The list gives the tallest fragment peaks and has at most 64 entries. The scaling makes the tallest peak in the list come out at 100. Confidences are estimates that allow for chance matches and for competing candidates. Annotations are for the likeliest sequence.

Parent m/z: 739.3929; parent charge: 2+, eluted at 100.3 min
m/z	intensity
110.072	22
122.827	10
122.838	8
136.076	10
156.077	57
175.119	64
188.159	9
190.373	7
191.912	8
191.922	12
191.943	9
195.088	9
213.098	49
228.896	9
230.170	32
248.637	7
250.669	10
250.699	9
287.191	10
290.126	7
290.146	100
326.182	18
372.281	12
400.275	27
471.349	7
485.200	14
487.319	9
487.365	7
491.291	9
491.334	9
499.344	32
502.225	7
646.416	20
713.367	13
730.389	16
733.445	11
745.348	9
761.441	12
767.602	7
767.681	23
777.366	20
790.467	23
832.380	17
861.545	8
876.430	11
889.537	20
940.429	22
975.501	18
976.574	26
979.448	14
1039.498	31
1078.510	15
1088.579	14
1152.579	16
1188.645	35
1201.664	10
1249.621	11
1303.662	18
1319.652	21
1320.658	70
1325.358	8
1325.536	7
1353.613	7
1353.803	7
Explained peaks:
175.119	y1 +R
290.146	y2 +D
502.225	y4 +PD
745.348	y7 +GVS
832.380	y8 +S
979.448	y9 +F
1078.510	y10 +V
287.191	b1 +(+229.16)-G
400.275	b2 +L
499.344	b3 +V
646.416	b4 +F
733.445	b5 +S
790.467	b6 +G
889.537	b7 +V
976.574	b8 +S
1188.645	b10 +PD
1303.662	b11 +D
485.200	y4-NH3
372.281	a2
471.349	a3
861.545	a7
730.389	precursor-H2O^2
230.170	tag ion
Best hit: (+229.16)-GLVFSGVSPDDR
Match confidence: highly likely, 90%
Modified residues: a TMT 6/10/11-plex tag on the N-terminus; Molecular formula: C62[13C]4H105N16[15N]O21; Mass error: -4.3 ppm; Cleavages seen: 10 of 11; Protein: CTP synthase (pyrG, A0A0E3CKW0); Location: 478-489; Taxon: Lacticaseibacillus rhamnosus; Order not fixed by the main ion series: P9-D10

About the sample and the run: Biological source: Lacticaseibacillus rhamnosus. Vesicles lysed in 8 M urea, reduced with DTT, alkylated with iodoacetamide, trypsin digested, C18 desalted, TMT 6-plex labelled and pooled; nano-LC on PepMap C18 50 cm, 180 min gradient, Orbitrap Exploris 480. The sample: strain: BS-Pro-8 (KCTC 15876BP); material: bacterial vesicles (extracellular vesicles and cell-derived vesicles, pooled); method: TMT 6-plex, nano-LC C18, Orbitrap Exploris 480; tmt channels: extracellular vesicles and cell-derived vesicles. Proteins were subjected to digestion with trypsin. The fragments were produced by HCD.